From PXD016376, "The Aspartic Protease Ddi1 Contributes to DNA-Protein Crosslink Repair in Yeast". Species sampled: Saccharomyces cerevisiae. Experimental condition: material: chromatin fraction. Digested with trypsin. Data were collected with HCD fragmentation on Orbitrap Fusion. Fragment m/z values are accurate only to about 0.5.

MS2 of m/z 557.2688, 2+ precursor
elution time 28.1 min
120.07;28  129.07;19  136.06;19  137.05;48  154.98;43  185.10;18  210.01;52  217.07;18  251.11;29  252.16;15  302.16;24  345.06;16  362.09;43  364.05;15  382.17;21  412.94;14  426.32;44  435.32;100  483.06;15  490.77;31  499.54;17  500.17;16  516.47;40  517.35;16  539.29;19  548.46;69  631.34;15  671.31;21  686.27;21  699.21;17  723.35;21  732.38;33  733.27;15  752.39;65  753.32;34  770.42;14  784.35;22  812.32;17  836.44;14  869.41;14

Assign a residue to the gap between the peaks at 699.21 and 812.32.
For a gap of 113.11, the match is leucine or isoleucine (L/I), with residue mass 113.08.

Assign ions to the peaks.
m/z 435.32: y7(2+)
m/z 548.46: precursor-H2O(2+)
m/z 137.05: y1-H2O
m/z 154.98: y1
m/z 732.38: y6
m/z 120.07: F immonium
m/z 302.16: y2
m/z 784.35: a7
m/z 382.17: b3
m/z 217.07: a2
m/z 812.32: b7
m/z 699.21: b6
m/z 733.27: y6 iso1
m/z 364.05: b3-H2O
m/z 483.06: b4
m/z 631.34: y5
m/z 869.41: y7

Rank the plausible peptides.
DEHTSELFK(+8)
Reliability: very strong